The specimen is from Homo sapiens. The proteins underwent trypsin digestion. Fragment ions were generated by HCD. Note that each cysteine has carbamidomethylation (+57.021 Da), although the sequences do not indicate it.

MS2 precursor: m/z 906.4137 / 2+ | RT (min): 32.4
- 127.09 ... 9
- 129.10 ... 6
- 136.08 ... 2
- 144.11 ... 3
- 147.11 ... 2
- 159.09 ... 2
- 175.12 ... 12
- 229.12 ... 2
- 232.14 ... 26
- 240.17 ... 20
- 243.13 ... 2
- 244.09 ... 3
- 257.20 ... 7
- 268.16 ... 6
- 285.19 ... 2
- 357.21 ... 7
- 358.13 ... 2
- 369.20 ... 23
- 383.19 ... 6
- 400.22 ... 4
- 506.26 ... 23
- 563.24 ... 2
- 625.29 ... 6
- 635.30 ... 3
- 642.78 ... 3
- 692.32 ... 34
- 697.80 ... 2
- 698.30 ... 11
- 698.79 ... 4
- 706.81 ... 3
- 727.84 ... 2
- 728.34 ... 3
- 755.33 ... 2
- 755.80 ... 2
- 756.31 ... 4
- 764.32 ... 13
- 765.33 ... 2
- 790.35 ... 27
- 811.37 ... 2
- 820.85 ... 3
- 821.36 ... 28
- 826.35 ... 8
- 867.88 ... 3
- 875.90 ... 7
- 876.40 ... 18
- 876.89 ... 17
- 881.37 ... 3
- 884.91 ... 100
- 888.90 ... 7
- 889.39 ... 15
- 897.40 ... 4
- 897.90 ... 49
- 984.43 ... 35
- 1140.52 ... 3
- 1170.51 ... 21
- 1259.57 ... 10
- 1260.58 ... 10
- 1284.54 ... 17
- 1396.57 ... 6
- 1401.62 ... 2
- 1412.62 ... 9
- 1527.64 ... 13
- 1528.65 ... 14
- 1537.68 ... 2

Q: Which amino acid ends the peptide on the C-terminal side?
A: It is arginine (R).

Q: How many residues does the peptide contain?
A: Length: 14 residues.

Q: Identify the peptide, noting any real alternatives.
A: (carb)-KIDQNWYEGEHHGR
Reliability: almost certain, 99%

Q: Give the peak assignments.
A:
imm. Y: 136.08
a1: 144.11
imm. W: 159.09
y1: 175.12
int. ID: 229.12
y2: 232.14
int. DQ: 244.09
a2: 257.20
b2-17: 268.16
b2: 285.19
int. DQN: 358.13
y3: 369.20
b3-17: 383.19
b3: 400.22
y4: 506.26
b5-17: 625.29
y5: 635.30
y10^2+: 642.78
y6: 692.32
y11-18^2+: 697.80
y11-17^2+: 698.30
y11^2+: 706.81
y12-18^2+: 755.33
y12-17^2+: 755.80
y12-17^2+ isotope: 756.31
y12^2+: 764.32
b6-17: 811.37
y13^2+: 820.85
y7: 821.36
prec-18^2+: 897.40
prec-17^2+: 897.90
y8: 984.43
y9: 1170.51
y10: 1284.54
y11: 1412.62
y12: 1527.64
y12 isotope: 1528.65

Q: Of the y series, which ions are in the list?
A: y1, y2, y3, y4, y5, y6, y7, y8, y9, y10, y11, y12 and y13.

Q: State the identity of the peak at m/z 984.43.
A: m/z 984.43 is labelled y8, which refers to the last 8 residues (YEGEHHGR), charge 1+.

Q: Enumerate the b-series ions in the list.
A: b2 and b3.

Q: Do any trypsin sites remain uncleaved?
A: Number missed: 1, directly after K1.